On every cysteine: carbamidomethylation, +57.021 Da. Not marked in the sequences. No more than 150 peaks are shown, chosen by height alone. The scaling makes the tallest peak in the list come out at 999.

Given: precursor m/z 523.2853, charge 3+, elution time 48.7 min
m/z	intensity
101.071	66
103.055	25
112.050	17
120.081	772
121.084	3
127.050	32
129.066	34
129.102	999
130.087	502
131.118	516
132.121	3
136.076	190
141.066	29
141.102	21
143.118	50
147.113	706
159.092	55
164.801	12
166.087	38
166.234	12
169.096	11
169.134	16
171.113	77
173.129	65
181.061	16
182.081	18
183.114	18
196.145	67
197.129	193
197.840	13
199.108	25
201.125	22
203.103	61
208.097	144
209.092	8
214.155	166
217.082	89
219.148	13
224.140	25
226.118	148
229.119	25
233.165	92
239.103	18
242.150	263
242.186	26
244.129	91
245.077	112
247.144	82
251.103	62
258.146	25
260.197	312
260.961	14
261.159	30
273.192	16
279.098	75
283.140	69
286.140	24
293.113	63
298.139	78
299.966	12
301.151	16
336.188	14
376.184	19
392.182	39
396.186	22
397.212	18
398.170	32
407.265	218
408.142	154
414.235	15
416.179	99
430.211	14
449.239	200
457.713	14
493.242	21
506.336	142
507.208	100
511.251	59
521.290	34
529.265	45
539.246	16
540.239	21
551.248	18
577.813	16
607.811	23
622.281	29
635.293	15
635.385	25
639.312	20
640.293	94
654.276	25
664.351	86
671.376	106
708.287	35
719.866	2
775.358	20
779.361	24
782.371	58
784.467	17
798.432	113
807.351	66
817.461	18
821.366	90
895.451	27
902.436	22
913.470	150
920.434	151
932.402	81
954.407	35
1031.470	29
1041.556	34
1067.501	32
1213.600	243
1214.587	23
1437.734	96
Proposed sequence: IQLGDKDYEVFIK, 99%
Formula: C73H114N16O22
Calculated mass: 1566.8294 Da
Precursor error: +3.0 ppm
Explained intensity: 63%
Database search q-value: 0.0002
Order not fixed by the main ion series: I1-Q2, G4-D5
Peak annotations: 147.113 y1, 260.197 y2, 407.265 y3, 506.336 y4, 635.385 y5, 798.432 y6, 913.470 y7, 1041.556 y8, 521.290 y8^2, 1213.600 y10, 242.150 b2, 129.102 y1-H2O, 130.087 y1-NH3, 242.186 y2-H2O, 895.451 y7-H2O, 1437.734 y12-NH3, 224.140 b2-H2O, 214.155 a2, 143.118 internal-LG-CO, 171.113 internal-LG, 201.125 internal-EV-CO, 219.148 internal-VF-CO, 229.119 internal-EV, 233.165 internal-FI-CO, 244.129 internal-DK, 247.144 internal-VF, 251.103 internal-DY-CO, 261.159 internal-FI, 279.098 internal-DY, 286.140 internal-LGD, 293.113 internal-YE, 301.151 internal-GDK, 376.184 internal-EVF, 392.182 internal-YEV, 408.142 internal-DYE, 414.235 internal-LGDK, 416.179 internal-GDKD, 507.208 internal-DYEV, 101.071 Q immonium, 120.081 F immonium, 136.076 Y immonium, 121.084 F immonium+i

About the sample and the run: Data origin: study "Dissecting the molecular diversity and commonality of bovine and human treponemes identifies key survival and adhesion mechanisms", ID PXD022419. Digestion was done with trypsin. The instrument was Q Exactive.